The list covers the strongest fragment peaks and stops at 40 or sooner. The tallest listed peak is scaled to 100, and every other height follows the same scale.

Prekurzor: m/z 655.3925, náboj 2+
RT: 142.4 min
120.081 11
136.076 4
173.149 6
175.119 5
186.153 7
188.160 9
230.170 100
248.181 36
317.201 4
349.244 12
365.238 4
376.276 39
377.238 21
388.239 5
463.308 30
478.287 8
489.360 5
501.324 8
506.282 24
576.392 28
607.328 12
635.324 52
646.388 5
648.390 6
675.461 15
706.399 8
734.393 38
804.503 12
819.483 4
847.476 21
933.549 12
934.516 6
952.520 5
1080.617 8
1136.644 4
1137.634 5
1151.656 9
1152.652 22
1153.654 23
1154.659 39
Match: [TMT6plex]-FEEVLSK[TMT6plex]
Confidence: low
Close rivals: [TMT6plex]-FEEVISK[TMT6plex] (low)
Measured neutral mass: 1308.770 Da
Fragment assignments for the leading candidate:
120.08 immonium F
230.17 cleaved tag
349.24 a1
376.28 y1
377.24 b1
463.31 y2
478.29 a2
506.28 b2
576.39 y3
607.33 a3
635.32 b3
646.39 precursor-H2O 2+
675.46 y4
706.40 a4
734.39 b4
804.50 y5
819.48 a5
847.48 b5
933.55 y6
934.52 b6

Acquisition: The sample was sourced from Homo sapiens. The sample: material: lung tissue; clinical group: never-smoker lung adenocarcinoma without EGFR or ALK alteration; extract: tryptic peptides, high-pH reversed-phase fraction, global proteome; fraction: 3. Enzyme used for proteolysis: trypsin. Acquisition details: instrument Q Exactive, fragmentation HCD.